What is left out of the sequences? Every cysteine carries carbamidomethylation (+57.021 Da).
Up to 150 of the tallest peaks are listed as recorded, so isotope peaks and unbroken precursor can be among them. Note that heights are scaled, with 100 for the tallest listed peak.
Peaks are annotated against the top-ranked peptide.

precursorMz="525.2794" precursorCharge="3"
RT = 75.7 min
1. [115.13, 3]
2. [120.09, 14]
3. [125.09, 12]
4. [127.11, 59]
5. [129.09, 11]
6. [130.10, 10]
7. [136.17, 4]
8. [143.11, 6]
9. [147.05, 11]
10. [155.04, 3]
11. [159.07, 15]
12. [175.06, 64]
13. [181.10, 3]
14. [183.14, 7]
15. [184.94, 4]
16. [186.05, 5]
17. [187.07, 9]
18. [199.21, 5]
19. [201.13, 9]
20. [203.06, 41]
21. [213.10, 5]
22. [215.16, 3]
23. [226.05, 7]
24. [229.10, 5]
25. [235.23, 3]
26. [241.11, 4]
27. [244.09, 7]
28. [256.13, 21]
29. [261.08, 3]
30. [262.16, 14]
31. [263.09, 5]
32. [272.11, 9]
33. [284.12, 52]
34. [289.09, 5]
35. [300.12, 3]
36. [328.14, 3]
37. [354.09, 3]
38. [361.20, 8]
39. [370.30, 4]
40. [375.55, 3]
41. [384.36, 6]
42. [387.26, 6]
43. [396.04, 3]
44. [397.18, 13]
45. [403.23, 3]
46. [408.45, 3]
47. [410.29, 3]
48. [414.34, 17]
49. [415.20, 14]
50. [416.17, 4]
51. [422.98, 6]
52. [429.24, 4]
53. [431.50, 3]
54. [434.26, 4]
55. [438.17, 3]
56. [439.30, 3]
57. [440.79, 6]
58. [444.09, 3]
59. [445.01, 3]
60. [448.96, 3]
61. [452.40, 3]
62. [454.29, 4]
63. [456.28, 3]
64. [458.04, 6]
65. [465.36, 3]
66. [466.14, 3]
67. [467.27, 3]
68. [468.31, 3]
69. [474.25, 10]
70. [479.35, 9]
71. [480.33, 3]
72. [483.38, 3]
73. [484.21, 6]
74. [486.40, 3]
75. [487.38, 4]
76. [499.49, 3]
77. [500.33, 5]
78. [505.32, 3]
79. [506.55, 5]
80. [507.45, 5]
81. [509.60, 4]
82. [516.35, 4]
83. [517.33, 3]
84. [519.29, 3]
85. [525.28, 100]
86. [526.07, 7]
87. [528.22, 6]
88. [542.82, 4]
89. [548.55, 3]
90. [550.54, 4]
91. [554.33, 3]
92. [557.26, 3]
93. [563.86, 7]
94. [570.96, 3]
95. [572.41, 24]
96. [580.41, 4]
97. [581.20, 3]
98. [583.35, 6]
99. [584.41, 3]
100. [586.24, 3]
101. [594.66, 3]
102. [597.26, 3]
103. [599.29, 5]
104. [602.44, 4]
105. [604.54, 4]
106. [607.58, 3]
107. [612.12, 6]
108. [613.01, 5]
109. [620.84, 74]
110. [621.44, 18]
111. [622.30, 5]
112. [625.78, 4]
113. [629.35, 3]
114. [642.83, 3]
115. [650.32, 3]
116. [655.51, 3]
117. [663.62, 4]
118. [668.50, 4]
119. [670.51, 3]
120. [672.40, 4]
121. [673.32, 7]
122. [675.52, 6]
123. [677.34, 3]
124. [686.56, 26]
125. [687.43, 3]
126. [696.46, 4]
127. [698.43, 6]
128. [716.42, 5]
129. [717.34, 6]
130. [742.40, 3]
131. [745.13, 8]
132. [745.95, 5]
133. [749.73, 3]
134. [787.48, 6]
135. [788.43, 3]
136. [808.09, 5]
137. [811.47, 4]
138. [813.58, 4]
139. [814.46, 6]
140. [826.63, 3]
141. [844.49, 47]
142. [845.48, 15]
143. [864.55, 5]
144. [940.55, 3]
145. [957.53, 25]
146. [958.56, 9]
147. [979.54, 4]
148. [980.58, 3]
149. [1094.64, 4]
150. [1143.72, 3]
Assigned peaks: 147.05 y1 +K, 262.16 y2 +D, 361.20 y3 +V, 474.25 y4 +L, 602.44 y5 +K, 716.42 y6 +N, 787.48 y7 +A, 844.49 y8 +G, 422.98 y8++, 957.53 y9 +I, 479.35 y9++, 1143.72 y10 +W, 572.41 y10++, 620.84 y11++ +P, 686.56 y12++ +M, 458.04 y12+++, 203.06 b2 +AM, 129.09 y1-H2O, 244.09 y2-H2O, 456.28 y4-H2O, 698.43 y6-H2O, 175.06 a2, 159.07 immonium W, 788.43 y7 M+1, 845.48 y8 M+1, 958.56 y9 M+1
Call: AMMPWIGANKLVDK (99%)
Mods: none
Precursor mass error: +0.5 ppm
From protein: Ketol-acid reductoisomerase (ilvC, A0ABU5LRT0)
Protein positions: 323-336

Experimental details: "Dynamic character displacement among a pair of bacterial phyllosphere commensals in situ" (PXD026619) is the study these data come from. Species listed for the study: Rhizobium sp. Leaf68 and Sphingomonas sp. Leaf257. Digestion: trypsin. Recorded with HCD fragmentation (instrument: Orbitrap Fusion). Fragment m/z values are accurate only to about 0.5.